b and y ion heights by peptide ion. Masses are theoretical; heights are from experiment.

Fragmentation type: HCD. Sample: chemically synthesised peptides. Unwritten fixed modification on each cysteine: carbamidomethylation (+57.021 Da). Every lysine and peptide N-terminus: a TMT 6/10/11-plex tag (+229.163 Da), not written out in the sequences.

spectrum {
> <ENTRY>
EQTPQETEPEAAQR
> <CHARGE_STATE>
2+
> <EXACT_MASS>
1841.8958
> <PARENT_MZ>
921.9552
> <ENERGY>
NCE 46
MZ  norm. int.  ion
175.1190  5400  y1
303.1775  800  y2
359.2128  9999  b1
374.2146  900  y3
445.2518  4199  y4
487.2714  7699  b2
574.2944  200  y5
588.3190  4699  b3
671.3471  5800  y6
685.3718  100  b4
800.3897  400  y7
813.4304  1000  b5
901.4374  800  y8
942.4730  700  b6
1030.4800  300  y9
1043.5206  200  b7
1172.5632  200  b8
1255.5913  800  y11
}

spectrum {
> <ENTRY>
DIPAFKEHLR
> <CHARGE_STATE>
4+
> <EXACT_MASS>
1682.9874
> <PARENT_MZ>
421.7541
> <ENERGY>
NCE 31
MZ  norm. int.  ion
175.1190  900  y1
213.1346  500  y3(2+)
277.6559  100  y4(2+)
288.2030  900  y2
304.5257  300  y5(3+)
345.1971  3899  b1
353.5485  800  y6(3+)
409.5784  1700  y8(3+)
425.2619  1500  y3
447.2731  200  y9(3+)
456.2849  4599  y5(2+)
458.2812  9999  b2
529.8190  7499  y6(2+)
554.3045  1500  y4
565.3376  6498  y7(2+)
613.8640  2400  y8(2+)
626.3711  3000  b4
630.3737  800  b7(2+)
}

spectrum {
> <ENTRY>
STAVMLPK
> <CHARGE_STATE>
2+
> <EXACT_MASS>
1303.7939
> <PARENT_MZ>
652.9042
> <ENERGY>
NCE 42
MZ  norm. int.  ion
317.2022  2099  b1
376.2757  1800  y1
418.2499  1999  b2
473.3285  9999  y2
489.2870  4699  b3
586.4125  1200  y3
588.3555  6201  b4
717.4531  800  y4
719.3959  5097  b5
816.5215  300  y5
832.4800  1700  b6
887.5586  200  y6
}

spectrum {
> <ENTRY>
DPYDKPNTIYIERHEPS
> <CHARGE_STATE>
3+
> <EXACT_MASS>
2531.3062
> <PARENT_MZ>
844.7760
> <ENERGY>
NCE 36
MZ  norm. int.  ion
106.0499  200  y1
203.1026  1800  y2
313.1562  100  y5(2+)
345.1971  9999  b1
442.2499  300  b2
469.2041  500  y4
539.3027  2099  b5(2+)
587.8290  300  b6(2+)
605.3132  400  b3
625.3052  1100  y5
644.8505  1100  b7(2+)
695.3744  1100  b8(2+)
720.3402  5200  b4
728.3650  200  y12(2+)
751.9164  1300  b9(2+)
754.3478  400  y6
833.4481  1500  b10(2+)
867.4319  400  y7
889.9901  500  b11(2+)
906.9939  2900  y13(2+)
954.5114  600  b12(2+)
964.5074  200  y14(2+)
1032.5619  300  b13(2+)
1077.5980  200  b5
1094.5654  2600  y16(2+)
1143.5793  400  y9
1165.6127  300  b15(2+)
1244.6270  200  y10
1358.6699  100  y11
1455.7227  600  y12
}

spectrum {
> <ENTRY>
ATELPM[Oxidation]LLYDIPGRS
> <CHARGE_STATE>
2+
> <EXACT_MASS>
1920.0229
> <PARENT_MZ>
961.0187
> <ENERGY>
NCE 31
MZ  norm. int.  ion
301.2073  1999  b1
319.1725  100  y3
402.2550  1000  b2
416.2252  3100  y4
529.3093  9999  y5
531.2976  4499  b3
639.3315  200  y11(2+)
644.3817  6098  b4
741.4344  200  b5
807.3995  600  y7
888.4698  300  b6
908.4974  1000  b14(2+)
1001.5539  300  b7
1033.5676  300  y9
1114.6379  400  b8
1277.6559  1300  y11
1390.7399  300  y12
1392.7283  1200  b10
1505.8123  200  b11
1620.8302  200  y14
}

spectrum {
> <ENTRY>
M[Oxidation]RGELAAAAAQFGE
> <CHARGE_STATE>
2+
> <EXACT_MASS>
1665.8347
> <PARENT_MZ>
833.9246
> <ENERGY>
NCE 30
MZ  norm. int.  ion
148.0604  600  y1
205.0819  1000  y2
352.1503  2099  y3
480.2089  700  y4
487.7682  400  b7(2+)
523.2867  1300  b8(2+)
533.3067  100  b2
551.2460  400  y5
558.8053  2500  b9(2+)
594.3239  3401  b10(2+)
622.2831  100  y6
658.3531  9999  b11(2+)
693.3203  200  y7
719.3708  300  b4
731.8873  3000  b12(2+)
760.3981  1999  b13(2+)
764.3574  100  y8
832.4548  200  b5
903.4919  300  b6
974.5291  300  b7
1045.5662  400  b8
1116.6033  600  b9
1187.6404  1000  b10
1315.6990  500  b11
}

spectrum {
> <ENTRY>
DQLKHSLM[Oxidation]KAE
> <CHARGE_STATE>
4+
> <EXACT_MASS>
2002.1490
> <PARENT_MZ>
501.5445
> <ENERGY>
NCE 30
MZ  norm. int.  ion
148.0604  1300  y1
219.0975  700  y2
345.1971  3999  b1
360.8904  6098  b5(3+)
362.1991  800  y4(2+)
389.9011  9999  b6(3+)
418.7411  800  y5(2+)
427.5957  4599  b7(3+)
462.2571  700  y6(2+)
472.3025  7797  b4(2+)
473.2557  600  b2
476.6075  2700  b8(3+)
530.7866  700  y7(2+)
540.8319  9198  b5(2+)
553.6603  600  y10(3+)
576.3555  3401  y3
584.3480  2199  b6(2+)
586.3398  800  b3
595.6935  1300  b9(3+)
619.3726  400  b10(3+)
640.8900  400  b7(2+)
723.3909  3300  y4
836.4749  900  y5
923.5070  600  y6
}